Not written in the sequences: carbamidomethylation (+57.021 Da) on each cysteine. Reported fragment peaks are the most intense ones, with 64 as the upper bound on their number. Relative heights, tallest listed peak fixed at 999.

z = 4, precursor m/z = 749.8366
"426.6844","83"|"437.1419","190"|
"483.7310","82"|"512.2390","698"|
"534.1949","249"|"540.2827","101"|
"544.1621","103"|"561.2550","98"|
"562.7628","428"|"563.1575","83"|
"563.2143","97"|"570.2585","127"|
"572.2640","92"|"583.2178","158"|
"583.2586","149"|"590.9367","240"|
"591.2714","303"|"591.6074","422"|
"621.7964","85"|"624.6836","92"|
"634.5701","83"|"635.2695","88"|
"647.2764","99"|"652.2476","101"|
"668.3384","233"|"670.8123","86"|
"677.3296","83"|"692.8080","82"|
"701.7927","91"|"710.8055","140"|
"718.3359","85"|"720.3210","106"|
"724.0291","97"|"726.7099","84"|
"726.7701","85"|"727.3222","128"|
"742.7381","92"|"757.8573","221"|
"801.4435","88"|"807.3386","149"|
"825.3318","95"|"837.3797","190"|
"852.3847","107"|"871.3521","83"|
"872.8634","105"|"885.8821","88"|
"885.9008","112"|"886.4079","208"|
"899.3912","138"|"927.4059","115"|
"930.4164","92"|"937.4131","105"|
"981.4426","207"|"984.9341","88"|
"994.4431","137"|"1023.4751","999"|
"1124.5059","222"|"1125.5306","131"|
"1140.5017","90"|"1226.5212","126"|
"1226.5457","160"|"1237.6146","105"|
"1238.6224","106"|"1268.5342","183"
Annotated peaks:
540.2827: y4
668.3384: y5
1023.4751: y8
512.2390: y8++
1124.5059: y9
562.7628: y9++
1237.6146: y10
837.3797: y13++
885.9008: y14++
590.9367: y14+++
570.2585: b11++
1226.5457: b12
984.9341: y16-H2O++
561.2550: b11-H2O++
871.3521: b16-H2O++
437.1419: int CFE
534.1949: int PCFE
647.2764: int PCFEL
720.3210: int PEEQHV
591.2714: y14+++ isotope
591.6074: y14+++ 2nd isotope
886.4079: y14++ isotope
1238.6224: y10 isotope
Top hit: GTGPTCSHVIESPCFELTPEEQHVER
Chance of being right: 0.90
Error: -8.9 ppm | Bond coverage: 8 of 25 | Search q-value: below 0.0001

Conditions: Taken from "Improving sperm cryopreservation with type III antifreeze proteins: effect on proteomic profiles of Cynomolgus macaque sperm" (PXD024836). Sample conditions: organism: Macaca fascicularis; material: sperm. Protease: trypsin. Acquisition was done on timsTOF Pro.